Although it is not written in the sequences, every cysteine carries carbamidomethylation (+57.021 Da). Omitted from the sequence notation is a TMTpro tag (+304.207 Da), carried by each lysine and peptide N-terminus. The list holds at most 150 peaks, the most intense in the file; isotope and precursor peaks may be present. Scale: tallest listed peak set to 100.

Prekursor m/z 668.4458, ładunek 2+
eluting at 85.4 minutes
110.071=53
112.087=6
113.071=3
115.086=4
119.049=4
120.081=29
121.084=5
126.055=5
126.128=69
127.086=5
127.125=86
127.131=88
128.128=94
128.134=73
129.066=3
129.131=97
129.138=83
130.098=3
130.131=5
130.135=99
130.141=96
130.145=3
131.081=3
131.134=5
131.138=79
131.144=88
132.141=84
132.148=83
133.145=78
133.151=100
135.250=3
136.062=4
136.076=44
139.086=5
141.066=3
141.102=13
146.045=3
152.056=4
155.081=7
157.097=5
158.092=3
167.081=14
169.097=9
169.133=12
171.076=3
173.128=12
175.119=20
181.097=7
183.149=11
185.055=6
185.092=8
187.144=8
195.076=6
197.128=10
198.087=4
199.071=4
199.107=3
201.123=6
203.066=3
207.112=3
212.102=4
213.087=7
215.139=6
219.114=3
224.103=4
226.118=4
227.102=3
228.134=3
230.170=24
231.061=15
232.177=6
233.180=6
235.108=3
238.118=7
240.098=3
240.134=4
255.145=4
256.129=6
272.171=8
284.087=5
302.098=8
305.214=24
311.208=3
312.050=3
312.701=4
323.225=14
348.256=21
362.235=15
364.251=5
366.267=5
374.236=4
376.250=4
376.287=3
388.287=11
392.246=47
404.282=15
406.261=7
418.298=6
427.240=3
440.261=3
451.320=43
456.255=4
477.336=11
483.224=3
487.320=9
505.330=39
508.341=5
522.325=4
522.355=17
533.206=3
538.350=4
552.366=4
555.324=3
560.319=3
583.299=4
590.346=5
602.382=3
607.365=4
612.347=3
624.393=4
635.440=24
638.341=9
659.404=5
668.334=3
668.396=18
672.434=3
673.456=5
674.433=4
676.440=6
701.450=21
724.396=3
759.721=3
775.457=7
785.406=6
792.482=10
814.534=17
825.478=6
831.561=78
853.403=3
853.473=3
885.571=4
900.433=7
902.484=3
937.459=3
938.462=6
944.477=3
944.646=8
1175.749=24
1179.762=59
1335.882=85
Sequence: SIPVLAK (prob. 98%)
Modified residues: only the fixed ones
Monoisotopic mass: 1334.8783 Da
Error: -0.9 ppm
Backbone bonds with an ion: 6 of 6
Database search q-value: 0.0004
Protein: Ubiquitin-conjugating enzyme E2 variant 2 (Ube2v2, Q7M767)
Position in protein: 102-108
Taxon: Rattus norvegicus
Peaks accounted for: tag reporter = 126.128, tag reporter = 127.125, tag reporter = 127.131, tag reporter = 128.128, tag reporter = 128.134, tag reporter = 129.131, tag reporter = 129.138, tag reporter = 130.131, tag reporter = 130.135, tag reporter = 130.141, tag reporter = 130.145, tag reporter = 131.134, tag reporter = 131.138, tag reporter = 131.144, tag reporter = 132.141, tag reporter = 132.148, tag reporter = 133.145, tag reporter = 133.151, intact tag = 305.214, a1 = 364.251, b1 = 392.246, y1 = 451.320, a2 = 477.336, b2-H2O = 487.320, b2 = 505.330, y2 = 522.355, b3 = 602.382, y3 = 635.440, a4 = 673.456, b4 = 701.450, b5 = 814.534, y5 = 831.561, b6 = 885.571, y6 = 944.646, p = 1335.882

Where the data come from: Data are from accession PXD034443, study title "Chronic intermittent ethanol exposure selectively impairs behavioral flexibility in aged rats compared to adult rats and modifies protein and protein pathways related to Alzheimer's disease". In terms of species, the sample is from Rattus norvegicus. The peptides come from proteins digested with trypsin. Note that the instrument was Q Exactive HF.